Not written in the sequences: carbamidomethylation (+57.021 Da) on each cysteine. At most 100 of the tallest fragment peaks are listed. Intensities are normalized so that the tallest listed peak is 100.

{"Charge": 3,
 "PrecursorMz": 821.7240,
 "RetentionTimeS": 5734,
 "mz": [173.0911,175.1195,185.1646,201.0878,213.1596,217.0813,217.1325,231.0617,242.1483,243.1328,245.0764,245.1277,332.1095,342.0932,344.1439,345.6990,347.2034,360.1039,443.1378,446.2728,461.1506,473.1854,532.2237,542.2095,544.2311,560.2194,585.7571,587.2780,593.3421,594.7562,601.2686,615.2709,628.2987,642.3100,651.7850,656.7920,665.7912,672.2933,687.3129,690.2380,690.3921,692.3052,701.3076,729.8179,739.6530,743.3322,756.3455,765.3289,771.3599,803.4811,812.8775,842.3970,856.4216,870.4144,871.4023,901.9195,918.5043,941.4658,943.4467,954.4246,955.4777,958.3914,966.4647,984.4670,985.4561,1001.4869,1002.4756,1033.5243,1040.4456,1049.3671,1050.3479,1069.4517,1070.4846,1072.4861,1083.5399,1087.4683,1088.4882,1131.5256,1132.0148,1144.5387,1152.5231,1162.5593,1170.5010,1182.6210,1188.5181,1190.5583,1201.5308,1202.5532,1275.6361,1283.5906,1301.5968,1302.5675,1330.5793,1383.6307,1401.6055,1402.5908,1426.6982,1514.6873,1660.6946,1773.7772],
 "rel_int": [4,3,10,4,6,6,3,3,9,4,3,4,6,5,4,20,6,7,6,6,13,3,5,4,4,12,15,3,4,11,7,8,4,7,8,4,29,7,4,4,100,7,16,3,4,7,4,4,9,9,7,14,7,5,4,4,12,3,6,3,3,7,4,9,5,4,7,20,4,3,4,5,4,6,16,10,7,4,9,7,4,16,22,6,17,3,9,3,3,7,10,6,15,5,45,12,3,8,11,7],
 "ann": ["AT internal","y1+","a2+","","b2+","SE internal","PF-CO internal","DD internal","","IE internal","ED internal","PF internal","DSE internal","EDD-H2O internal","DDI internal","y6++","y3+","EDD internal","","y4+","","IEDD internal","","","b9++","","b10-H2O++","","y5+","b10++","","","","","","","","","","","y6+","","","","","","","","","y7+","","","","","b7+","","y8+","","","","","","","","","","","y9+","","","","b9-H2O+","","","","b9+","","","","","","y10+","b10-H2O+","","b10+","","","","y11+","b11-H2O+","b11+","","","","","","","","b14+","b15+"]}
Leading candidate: LVYQHDDSETIEDDIPFVATR, high
Monoisotopic mass: 2462.1601 Da
Backbone bonds with an ion: 13 of 20
Neutral mass: 2462.150 Da

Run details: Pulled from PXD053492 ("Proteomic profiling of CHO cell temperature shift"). Species of origin: Cricetulus griseus. The sample: strain: CHO-K1 (monoclonal antibody producing); material: cells; medium: SFM-II; treatment: temperature shift to 31 °C. The peptides result from digestion with trypsin. Instrument: Orbitrap Eclipse; fragmentation: HCD.